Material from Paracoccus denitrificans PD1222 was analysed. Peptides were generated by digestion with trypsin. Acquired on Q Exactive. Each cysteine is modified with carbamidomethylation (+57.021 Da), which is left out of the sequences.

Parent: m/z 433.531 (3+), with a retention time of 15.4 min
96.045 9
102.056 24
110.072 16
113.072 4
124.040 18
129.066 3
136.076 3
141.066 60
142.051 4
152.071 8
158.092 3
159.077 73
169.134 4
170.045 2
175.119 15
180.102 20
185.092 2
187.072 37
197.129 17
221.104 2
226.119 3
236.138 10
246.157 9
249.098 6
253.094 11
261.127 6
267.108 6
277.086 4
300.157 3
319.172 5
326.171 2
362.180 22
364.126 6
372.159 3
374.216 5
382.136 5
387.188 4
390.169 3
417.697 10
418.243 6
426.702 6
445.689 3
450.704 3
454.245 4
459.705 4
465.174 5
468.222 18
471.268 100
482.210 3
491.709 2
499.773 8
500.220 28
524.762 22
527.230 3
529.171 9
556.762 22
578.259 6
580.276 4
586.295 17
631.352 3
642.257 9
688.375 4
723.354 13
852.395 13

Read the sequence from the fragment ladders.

Charge 3+ and m/z 433.531 put the neutral mass of the precursor at 1297.571 Da.

We read the y series from the C-terminus, starting from water plus a proton (19.018):
y1 175.119: +156.101 = R
y2 246.157: +71.038 = A
y3 374.216: +128.059 = Q
y4 471.268: +97.052 = P
y5 586.295: +115.027 = D
y6 723.354: +137.059 = H
y7 852.395: +129.041 = E
Mass difference, last y ion to MH+: 446.18 = residues not identified by this step

The b ions, taken from the N-terminus, build up from a proton (1.007):
b? 187.072: +186.065 = a gap, perhaps W, or A + D, or E + G
b? 300.157: +113.085 = L/I

Given the precursor mass, the b ion at 300.157 and the y ion at 852.395 break bonds that are 147.03 apart: M(+15.99)

Putting the steps together: (186.065 Da)LM[+15.9949]EHDPQAR. This is not a full sequence. I and L are not distinguished.

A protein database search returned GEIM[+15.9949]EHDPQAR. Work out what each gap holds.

186.065 = GE (calculated 186.064)
Total: 1297.572 Da calculated, 1297.571 Da from the precursor.

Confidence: 0.99
Annotation:
  102.06 imm E
  110.07 imm H
  158.09 y_1-NH3+
  159.08 a_2+
  175.12 y_1+
  187.07 b_2+
  226.12 PQ internal
  236.14 y_4++
  246.16 y_2+
  249.10 EH-H2O internal
  253.09 HD internal
  261.13 IM[+15.9949] internal
  267.11 EH internal
  277.09 M[+15.9949]E internal
  300.16 b_3+
  362.18 y_6++
  364.13 EHD-H2O internal
  372.16 EIM[+15.9949]-H2O internal
  374.22 y_3+
  382.14 EHD internal
  390.17 EIM[+15.9949] internal
  417.70 y_7-H2O++
  426.70 y_7++
  454.25 y_4-NH3+
  468.22 y_8-CH4SO++
  471.27 y_4+
  491.71 y_8-NH3++
  500.22 y_8++
  524.76 y_9-CH4SO++
  527.23 IM[+15.9949]EH internal
  529.17 M[+15.9949]EHD internal
  556.76 y_9++
  586.30 y_5+
  723.35 y_6+
  852.40 y_7+